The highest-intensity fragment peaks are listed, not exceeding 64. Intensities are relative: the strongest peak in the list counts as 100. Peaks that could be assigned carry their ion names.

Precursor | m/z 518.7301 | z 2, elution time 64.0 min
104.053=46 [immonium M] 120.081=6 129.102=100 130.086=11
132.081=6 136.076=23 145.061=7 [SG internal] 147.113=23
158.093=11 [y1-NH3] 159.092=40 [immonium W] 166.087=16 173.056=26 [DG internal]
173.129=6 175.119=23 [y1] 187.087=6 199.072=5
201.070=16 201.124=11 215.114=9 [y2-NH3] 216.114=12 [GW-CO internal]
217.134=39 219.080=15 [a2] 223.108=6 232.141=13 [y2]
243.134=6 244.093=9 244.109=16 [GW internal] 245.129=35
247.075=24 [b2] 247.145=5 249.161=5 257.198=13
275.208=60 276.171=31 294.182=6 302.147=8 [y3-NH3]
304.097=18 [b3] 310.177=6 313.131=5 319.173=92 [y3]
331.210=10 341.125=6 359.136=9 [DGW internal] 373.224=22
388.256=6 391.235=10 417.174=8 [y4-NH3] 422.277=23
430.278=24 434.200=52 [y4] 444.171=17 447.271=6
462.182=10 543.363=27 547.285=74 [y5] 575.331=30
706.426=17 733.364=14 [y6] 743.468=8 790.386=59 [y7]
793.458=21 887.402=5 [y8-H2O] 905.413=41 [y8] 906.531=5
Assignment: MDGWIDSGR, very strong
Modifications: none | Calculated mass: 1035.4444 Da | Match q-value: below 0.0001 | From protein: Autotransporter domain-containing protein (HMPREF0397_1414, D5RDX9) | Location: 393-401 | Measured neutral mass: 1035.446 Da

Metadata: Species sampled: Fusobacterium nucleatum subsp. nucleatum ATCC 23726. Sample conditions: strain: ATCC 23726; material: cells; genome: NZ_CP028109.1. Digestion enzyme: trypsin. Data were collected with HCD fragmentation on Orbitrap Fusion.